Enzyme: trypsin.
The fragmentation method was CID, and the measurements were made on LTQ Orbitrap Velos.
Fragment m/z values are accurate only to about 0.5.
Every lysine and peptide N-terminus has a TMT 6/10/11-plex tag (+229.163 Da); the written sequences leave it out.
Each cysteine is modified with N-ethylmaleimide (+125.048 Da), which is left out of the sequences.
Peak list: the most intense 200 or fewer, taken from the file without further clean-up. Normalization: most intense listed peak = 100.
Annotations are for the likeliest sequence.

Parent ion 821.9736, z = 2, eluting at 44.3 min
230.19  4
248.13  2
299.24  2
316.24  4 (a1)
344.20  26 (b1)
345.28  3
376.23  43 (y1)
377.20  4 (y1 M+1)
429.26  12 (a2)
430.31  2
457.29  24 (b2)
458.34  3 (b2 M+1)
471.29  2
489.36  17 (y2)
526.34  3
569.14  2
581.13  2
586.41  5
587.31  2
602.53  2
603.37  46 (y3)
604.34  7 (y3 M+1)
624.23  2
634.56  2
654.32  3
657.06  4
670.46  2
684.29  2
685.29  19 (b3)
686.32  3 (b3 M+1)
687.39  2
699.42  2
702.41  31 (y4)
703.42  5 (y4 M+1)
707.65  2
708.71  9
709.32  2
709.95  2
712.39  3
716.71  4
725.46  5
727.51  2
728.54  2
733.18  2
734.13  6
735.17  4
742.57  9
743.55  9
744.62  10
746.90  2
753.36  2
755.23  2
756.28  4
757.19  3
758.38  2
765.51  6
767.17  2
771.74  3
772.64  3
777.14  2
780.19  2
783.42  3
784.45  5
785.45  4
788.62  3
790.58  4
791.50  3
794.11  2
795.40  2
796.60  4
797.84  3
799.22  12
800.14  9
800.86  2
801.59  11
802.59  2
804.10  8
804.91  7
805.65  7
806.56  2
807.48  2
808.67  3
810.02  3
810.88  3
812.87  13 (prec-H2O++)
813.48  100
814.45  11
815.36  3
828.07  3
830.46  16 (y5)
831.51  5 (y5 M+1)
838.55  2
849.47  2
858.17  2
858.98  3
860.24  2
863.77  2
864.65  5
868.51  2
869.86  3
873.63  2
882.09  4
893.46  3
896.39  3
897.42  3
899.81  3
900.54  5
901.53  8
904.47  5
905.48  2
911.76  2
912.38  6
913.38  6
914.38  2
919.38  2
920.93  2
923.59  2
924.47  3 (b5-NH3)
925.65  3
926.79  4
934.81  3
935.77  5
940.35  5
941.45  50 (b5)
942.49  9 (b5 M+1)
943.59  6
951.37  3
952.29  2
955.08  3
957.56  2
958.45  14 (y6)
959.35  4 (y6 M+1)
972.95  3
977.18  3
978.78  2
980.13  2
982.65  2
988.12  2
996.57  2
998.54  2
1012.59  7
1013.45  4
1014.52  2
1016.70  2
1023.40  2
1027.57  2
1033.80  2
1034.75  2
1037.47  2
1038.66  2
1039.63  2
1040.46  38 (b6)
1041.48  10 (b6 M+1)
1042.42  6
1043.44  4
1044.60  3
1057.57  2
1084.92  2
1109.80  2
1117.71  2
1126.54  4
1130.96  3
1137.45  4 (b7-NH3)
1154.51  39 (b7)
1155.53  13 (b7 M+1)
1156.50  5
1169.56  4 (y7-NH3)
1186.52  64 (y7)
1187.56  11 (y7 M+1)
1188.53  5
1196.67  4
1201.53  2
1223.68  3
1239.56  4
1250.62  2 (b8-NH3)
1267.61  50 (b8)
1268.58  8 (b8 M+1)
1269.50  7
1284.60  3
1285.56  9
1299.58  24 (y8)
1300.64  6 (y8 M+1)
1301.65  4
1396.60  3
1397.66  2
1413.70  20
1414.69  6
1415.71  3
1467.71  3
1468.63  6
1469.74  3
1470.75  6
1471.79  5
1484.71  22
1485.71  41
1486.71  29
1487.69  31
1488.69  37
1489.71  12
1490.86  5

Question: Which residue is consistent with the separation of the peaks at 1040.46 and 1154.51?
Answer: The gap comes to 114.05. The residue that fits is asparagine (N), residue mass 114.04.

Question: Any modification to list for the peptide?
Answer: No, nothing to report.

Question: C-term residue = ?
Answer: Lysine, K.

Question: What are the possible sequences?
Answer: NICQQVNIK
Conf.: 99%

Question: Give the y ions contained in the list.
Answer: y1, y2, y3, y4, y5, y6, y7 and y8.

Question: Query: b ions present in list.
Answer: b1, b2, b3, b5, b6, b7 and b8.